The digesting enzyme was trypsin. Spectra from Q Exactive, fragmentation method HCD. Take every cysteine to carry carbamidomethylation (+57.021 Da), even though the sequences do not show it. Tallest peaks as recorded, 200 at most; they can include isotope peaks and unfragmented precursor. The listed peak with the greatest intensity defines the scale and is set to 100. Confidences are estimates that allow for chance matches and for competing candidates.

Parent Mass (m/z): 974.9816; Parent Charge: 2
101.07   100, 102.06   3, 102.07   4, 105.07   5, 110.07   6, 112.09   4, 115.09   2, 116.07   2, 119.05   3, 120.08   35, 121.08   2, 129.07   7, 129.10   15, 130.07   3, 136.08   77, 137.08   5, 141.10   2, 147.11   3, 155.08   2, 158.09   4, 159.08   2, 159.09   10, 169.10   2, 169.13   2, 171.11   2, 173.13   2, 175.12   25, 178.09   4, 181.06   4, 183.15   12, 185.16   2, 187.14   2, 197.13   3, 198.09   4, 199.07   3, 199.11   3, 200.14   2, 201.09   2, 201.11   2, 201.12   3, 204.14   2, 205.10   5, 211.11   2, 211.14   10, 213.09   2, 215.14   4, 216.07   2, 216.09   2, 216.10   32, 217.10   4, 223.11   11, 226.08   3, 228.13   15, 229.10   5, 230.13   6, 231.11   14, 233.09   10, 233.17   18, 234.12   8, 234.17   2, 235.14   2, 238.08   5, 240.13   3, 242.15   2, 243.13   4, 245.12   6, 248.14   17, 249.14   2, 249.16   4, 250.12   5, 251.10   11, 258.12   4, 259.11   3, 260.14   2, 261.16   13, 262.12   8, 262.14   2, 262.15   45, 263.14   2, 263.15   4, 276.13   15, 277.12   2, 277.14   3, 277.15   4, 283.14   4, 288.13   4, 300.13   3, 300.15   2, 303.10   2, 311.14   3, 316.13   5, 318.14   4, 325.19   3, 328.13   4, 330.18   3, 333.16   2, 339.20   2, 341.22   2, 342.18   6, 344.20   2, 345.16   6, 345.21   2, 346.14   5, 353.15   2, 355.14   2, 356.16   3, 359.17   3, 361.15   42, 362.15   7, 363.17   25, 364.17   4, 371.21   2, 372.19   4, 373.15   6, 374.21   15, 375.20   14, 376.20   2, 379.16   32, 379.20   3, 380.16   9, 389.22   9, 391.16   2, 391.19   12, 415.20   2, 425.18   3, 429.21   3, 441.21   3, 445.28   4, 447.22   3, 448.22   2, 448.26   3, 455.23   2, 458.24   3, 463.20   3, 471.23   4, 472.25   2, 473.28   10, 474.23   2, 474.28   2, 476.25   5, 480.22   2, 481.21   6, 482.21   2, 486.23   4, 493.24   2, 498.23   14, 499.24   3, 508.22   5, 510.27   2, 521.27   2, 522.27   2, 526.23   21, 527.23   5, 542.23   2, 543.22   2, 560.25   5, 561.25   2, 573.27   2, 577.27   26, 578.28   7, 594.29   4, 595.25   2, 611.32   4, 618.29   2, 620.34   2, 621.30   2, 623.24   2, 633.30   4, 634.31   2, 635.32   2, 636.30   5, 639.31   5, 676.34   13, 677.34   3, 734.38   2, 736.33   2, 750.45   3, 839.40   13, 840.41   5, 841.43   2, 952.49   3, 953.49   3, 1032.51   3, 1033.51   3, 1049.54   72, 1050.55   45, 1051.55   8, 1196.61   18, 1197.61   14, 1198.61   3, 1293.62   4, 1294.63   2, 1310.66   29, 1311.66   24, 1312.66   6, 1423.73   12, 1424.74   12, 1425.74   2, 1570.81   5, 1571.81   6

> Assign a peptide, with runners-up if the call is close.
YSQFINFPIYVWESR
Chance of being right: 99%

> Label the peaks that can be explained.
101.07 -> imm Q, 102.06 -> imm E, 102.07 -> imm Q iso1, 112.09 -> imm R-17, 120.08 -> imm F, 121.08 -> imm F iso1, 136.08 -> imm Y, 137.08 -> imm Y iso1, 158.09 -> y1-17, 159.09 -> imm W, 175.12 -> y1, 183.15 -> PI-28 internal, 198.09 -> SQ-18 internal, 200.14 -> IN-28 internal, 211.14 -> PI internal, 216.10 -> SQ internal, 223.11 -> a2, 228.13 -> IN internal, 233.09 -> b2-18, 233.17 -> FI-28 internal, 234.12 -> NF-28 internal, 234.17 -> FI-28 internal iso1, 235.14 -> YV-28 internal, 245.12 -> y2-17, 248.14 -> QF-28 internal, 249.14 -> QF-28 internal iso1, 249.16 -> IY-28 internal, 251.10 -> b2, 261.16 -> FI internal, 262.12 -> NF internal, 262.15 -> y2, 263.14 -> YV internal, 263.15 -> y2 iso1, 276.13 -> QF internal, 277.14 -> QF internal iso1, 277.15 -> IY internal, 288.13 -> WE-28 internal, 316.13 -> WE internal, 345.16 -> SQF-18 internal, 359.17 -> NFP internal, 361.15 -> b3-18, 362.15 -> b3-18 iso1, 363.17 -> SQF internal, 364.17 -> SQF internal iso1, 374.21 -> PIY internal, 375.20 -> FIN internal, 376.20 -> FIN internal iso1, 379.16 -> b3, 380.16 -> b3 iso1, 389.22 -> QFI internal, 391.19 -> y3, 415.20 -> VWE internal, 472.25 -> INFP internal, 473.28 -> PIYV internal, 474.28 -> PIYV internal iso1, 476.25 -> SQFI internal, 498.23 -> a4, 499.24 -> a4 iso1, 508.22 -> b4-18, 521.27 -> FPIY internal, 522.27 -> FINF internal, 526.23 -> b4, 527.23 -> b4 iso1, 560.25 -> y4-17, 561.25 -> y4-17 iso1, 577.27 -> y4, 578.28 -> y4 iso1, 611.32 -> a5, 621.30 -> b5-18, 639.31 -> b5, 676.34 -> y5, 677.34 -> y5 iso1, 736.33 -> b6-17, 839.40 -> y6, 840.41 -> y6 iso1, 841.43 -> y13-17^2+, 952.49 -> y7, 953.49 -> y7 iso1, 1032.51 -> y8-17, 1033.51 -> y8-17 iso1, 1049.54 -> y8, 1050.55 -> y8 iso1, 1051.55 -> y8 iso2, 1196.61 -> y9, 1197.61 -> y9 iso1, 1198.61 -> y9 iso2, 1293.62 -> y10-17, 1294.63 -> y10-17 iso1, 1310.66 -> y10, 1311.66 -> y10 iso1, 1312.66 -> y10 iso2, 1423.73 -> y11, 1424.74 -> y11 iso1, 1425.74 -> y11 iso2, 1570.81 -> y12, 1571.81 -> y12 iso1

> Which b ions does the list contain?
b2, b3, b4 and b5.